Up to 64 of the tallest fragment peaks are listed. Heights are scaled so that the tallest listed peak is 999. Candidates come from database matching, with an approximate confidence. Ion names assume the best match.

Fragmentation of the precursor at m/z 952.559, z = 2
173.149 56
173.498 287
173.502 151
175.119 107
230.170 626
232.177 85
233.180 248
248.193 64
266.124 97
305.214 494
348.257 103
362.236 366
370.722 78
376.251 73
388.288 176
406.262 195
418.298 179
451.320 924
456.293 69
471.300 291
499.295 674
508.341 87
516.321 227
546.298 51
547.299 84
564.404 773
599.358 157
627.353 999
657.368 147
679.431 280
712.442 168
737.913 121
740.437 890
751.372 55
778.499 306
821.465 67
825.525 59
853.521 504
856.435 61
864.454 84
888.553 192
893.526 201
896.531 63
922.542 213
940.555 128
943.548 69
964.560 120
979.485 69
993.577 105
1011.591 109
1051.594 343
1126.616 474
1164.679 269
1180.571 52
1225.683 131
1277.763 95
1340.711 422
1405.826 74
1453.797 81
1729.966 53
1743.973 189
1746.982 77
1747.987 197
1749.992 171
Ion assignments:
b3	627.353
y1	451.320
b4	740.437
y2	564.404
b2	499.295
b5	853.521
whole tag	305.214
b8	1126.616
b10	1340.711
b1	362.236
y7	1051.594
y4	778.499
a2	471.300
y3	679.431
y8	1164.679
b6-H2O	922.542
y5	893.526
a4	712.442
a3	599.358
b9	1225.683
b6	940.555
y6	964.560
b7	1011.591
b7-H2O	993.577
int(HQ)	266.124
y9	1277.763
b11	1453.797
y10	1405.826
prec-H2O^2	943.548
a5	825.525
Ranked matches:
1. [+304.2071]-GHQLLSADVDIK[+304.2071] (0.99)
Formula: C72[13C]14H144N18[15N]4O25
Explained intensity: 68%
Cleavages seen: 11 of 11
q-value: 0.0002

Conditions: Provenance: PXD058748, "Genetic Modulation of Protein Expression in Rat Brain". Species sampled: Rattus norvegicus. The sample: material: whole brain. The proteins had been digested by trypsin. Fragment spectra were generated by HCD and measured on Orbitrap Fusion.